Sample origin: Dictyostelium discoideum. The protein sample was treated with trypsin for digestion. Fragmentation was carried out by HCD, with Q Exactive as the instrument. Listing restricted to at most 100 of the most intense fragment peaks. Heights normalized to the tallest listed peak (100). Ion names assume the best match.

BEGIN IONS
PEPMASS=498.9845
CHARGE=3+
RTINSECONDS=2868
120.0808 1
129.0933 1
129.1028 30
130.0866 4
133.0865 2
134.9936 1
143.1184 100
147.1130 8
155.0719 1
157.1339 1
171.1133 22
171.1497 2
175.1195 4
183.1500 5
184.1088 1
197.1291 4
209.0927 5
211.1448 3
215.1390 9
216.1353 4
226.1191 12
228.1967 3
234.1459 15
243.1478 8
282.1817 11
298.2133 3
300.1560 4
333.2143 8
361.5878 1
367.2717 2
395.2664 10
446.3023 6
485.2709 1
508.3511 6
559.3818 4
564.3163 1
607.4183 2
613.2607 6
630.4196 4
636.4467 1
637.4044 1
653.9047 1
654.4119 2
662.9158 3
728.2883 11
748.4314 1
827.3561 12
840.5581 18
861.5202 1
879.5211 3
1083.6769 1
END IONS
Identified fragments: 147.11 (y1), 234.15 (y2), 333.21 (y3), 446.30 (y4), 559.38 (y5), 630.42 (y6), 840.56 (y8), 662.92 (y12²⁺), 171.11 (b2), 300.16 (b3), 129.10 (y1-H2O), 130.09 (y1-NH3), 216.14 (y2-H2O), 215.14 (y4-NH3²⁺), 653.90 (y12-H2O²⁺), 143.12 (a2), 183.15 (int. PI-CO), 211.14 (int. PI), 243.15 (int. NK), 282.18 (int. PIA), 298.21 (int. IAI), 395.27 (int. PIAI), 485.27 (int. EINK), 508.35 (int. PIAII), 607.42 (int. PIAIIV), 654.41 (y12-H2O²⁺ isotope)
ID: GIEINKPIAIIVSK
P(correct): 99%
Modifications: none; Share of listed intensity explained: 78%; Backbone bonds with an ion: 9 of 13; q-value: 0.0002; Protein match: Dihydrolipoyllysine-residue acetyltransferase component of pyruvate dehydrogenase complex, mitochondrial (pdhC, P36413); Taxon: Dictyostelium discoideum; Observed mass: 1493.932 Da; Order not shown by the fragments: G1-I2, I4-K6, P7-I8